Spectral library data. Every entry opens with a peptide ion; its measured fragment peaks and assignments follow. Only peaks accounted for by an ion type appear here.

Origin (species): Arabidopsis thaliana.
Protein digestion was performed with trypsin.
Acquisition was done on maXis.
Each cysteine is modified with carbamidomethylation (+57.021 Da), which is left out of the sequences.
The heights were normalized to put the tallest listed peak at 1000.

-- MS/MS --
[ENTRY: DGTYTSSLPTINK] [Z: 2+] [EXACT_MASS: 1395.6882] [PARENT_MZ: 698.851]
Ion m/z, INTENSITY, Ion
246.107, 214, a3
256.094, 182, b3-H2O
261.156, 224, y2
274.104, 274, b3
572.340, 1000, y5
685.424, 235, y6
859.490, 813, y8
960.536, 989, y9
1123.603, 438, y10
Match confidence: firm, 99%

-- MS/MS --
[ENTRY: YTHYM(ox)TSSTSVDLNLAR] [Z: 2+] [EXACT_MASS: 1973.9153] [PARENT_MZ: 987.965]
Ion m/z, INTENSITY, Ion
402.175, 478, b3
473.282, 221, y4
565.241, 110, b4
586.366, 1000, y5
701.394, 290, y6
712.279, 446, b5
887.486, 283, y8
978.960, 237, precursor-H2O 2+
1162.606, 134, y11
1263.670, 257, y12
1346.698, 205, y13-CH4SO
1410.699, 512, y13
1573.761, 264, y14
Match confidence: firm, 99%